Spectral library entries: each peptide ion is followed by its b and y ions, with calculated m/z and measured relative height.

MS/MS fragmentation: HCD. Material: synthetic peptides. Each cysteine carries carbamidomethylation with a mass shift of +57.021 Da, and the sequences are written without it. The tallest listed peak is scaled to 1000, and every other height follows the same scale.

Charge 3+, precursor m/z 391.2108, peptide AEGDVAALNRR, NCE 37
175.119 ... 533 "y1"
201.087 ... 260 "b2"
279.677 ... 66 "y4 2+"
315.196 ... 123 "y5 2+"
331.220 ... 16 "y2"
350.714 ... 435 "y6 2+"
400.248 ... 1000 "y7 2+"
457.762 ... 105 "y8 2+"
486.273 ... 472 "y9 2+"
550.794 ... 96 "y10 2+"
558.347 ... 49 "y4"
629.384 ... 126 "y5"
700.421 ... 134 "y6"

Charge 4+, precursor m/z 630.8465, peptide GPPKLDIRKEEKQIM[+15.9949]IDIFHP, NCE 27
116.071 ... 174 "y1"
155.081 ... 163 "b2"
253.130 ... 23 "y2"
544.986 ... 53 "b14 3+"
608.340 ... 484 "b6"
638.349 ... 1000 "y15 3+"
670.035 ... 72 "b17 3+"
707.729 ... 65 "b18 3+"
714.386 ... 44 "y17 3+"
741.393 ... 47 "y6"
756.752 ... 232 "b19 3+"
757.084 ... 453 "y18 3+"
760.433 ... 41 "b13 2+"
789.435 ... 568 "y19 3+"
802.438 ... 147 "b20 3+"
1134.625 ... 74 "b19 2+"
1135.122 ... 47 "y18 2+"

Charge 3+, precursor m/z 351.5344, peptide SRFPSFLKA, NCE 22
218.150 ... 326 "y2"
239.655 ... 128 "y4 2+"
244.140 ... 192 "b2"
288.150 ... 66 "b5 2+"
331.234 ... 302 "y3"
331.697 ... 77 "y6 2+"
391.209 ... 1000 "b3"
478.302 ... 422 "y4"
482.274 ... 95 "b8 2+"
565.334 ... 250 "y5"
575.294 ... 269 "b5"

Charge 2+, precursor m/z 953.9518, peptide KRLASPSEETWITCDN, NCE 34
133.061 ... 134 "y1"
248.088 ... 324 "y2"
285.203 ... 119 "b2"
408.118 ... 1000 "y3"
435.246 ... 58 "b8 2+"
469.325 ... 271 "b4"
499.767 ... 212 "b9 2+"
509.166 ... 625 "y4"
550.291 ... 481 "b10 2+"
556.357 ... 281 "b5"
622.250 ... 126 "y5"
643.330 ... 543 "b11 2+"
699.872 ... 236 "b12 2+"
740.441 ... 101 "b7"
750.396 ... 147 "b13 2+"
869.484 ... 359 "b8"
887.925 ... 115 "b15 2+"
998.527 ... 507 "b9"
1099.574 ... 542 "b10"
1285.654 ... 470 "b11"
1398.738 ... 332 "b12"
1499.785 ... 65 "b13"

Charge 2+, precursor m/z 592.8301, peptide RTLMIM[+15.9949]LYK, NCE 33
147.113 ... 780 "y1"
308.186 ... 98 "b5 2+"
310.176 ... 855 "y2"
371.240 ... 60 "b3"
381.704 ... 611 "b6 2+"
423.260 ... 170 "y3"
438.246 ... 46 "b7 2+"
502.281 ... 425 "b4"
570.296 ... 65 "y4"
615.365 ... 1000 "b5"
683.380 ... 42 "y5"
762.400 ... 914 "b6"
814.420 ... 29 "y6"
875.484 ... 667 "b7"
1038.547 ... 307 "b8"

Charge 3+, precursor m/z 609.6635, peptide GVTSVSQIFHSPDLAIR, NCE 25
157.097 ... 227 "b2"
175.119 ... 21 "y1"
258.145 ... 112 "b3"
288.203 ... 5 "y2"
342.706 ... 6 "y6 2+"
345.177 ... 26 "b4"
359.240 ... 9 "y3"
386.222 ... 5 "y7 2+"
444.245 ... 16 "b5"
454.751 ... 42 "y8 2+"
472.324 ... 51 "y4"
528.285 ... 66 "y9 2+"
528.777 ... 36 "b10 2+"
531.277 ... 8 "b6"
584.827 ... 70 "y10 2+"
587.351 ... 8 "y5"
648.857 ... 73 "y11 2+"
684.404 ... 80 "y6"
692.373 ... 875 "y12 2+"
741.907 ... 470 "y13 2+"
771.436 ... 88 "y7"
785.423 ... 546 "y14 2+"
826.936 ... 51 "b16 2+"
835.947 ... 1000 "y15 2+"
908.495 ... 57 "y8"
919.488 ... 17 "b9"
1055.563 ... 45 "y9"
1056.547 ... 24 "b10"
1168.647 ... 15 "y10"

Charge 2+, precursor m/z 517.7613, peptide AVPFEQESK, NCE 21
147.113 ... 1 "y1"
171.113 ... 52 "b2"
234.145 ... 6 "y2"
268.166 ... 1 "b3"
363.187 ... 1 "y3"
415.234 ... 1 "b4"
432.709 ... 1000 "y7 2+"
482.243 ... 3 "y8 2+"
491.246 ... 2 "y4"
544.277 ... 1 "b5"
620.289 ... 6 "y5"
767.357 ... 6 "y6"
801.378 ... 1 "b7"
864.410 ... 99 "y7"
888.410 ... 1 "b8"

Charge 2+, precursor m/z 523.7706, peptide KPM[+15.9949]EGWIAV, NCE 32
118.086 ... 499 "y1"
189.123 ... 702 "y2"
226.155 ... 20 "b2"
373.171 ... 151 "b6 2+"
429.713 ... 20 "b7 2+"
465.231 ... 14 "b8 2+"
502.233 ... 21 "b4"
559.254 ... 62 "b5"
745.334 ... 1000 "b6"
858.418 ... 805 "b7"
929.455 ... 265 "b8"

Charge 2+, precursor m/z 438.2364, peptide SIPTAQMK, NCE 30
147.113 ... 34 "y1"
201.123 ... 112 "b2"
278.153 ... 44 "y2"
338.178 ... 1000 "y6 2+"
406.212 ... 27 "y3"
477.249 ... 171 "y4"
578.297 ... 329 "y5"
675.349 ... 685 "y6"

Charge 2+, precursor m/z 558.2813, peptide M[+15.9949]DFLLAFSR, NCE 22
175.119 ... 46 "y1"
262.151 ... 216 "y2"
263.070 ... 512 "b2"
297.174 ... 7 "y5 2+"
353.716 ... 7 "y6 2+"
409.219 ... 362 "y3"
410.138 ... 701 "b3"
427.250 ... 27 "y7 2+"
480.257 ... 883 "y4"
523.222 ... 412 "b4"
593.341 ... 1000 "y5"
636.306 ... 248 "b5"
706.425 ... 679 "y6"
707.343 ... 99 "b6"
853.493 ... 469 "y7"
941.444 ... 10 "b8"
968.520 ... 122 "y8"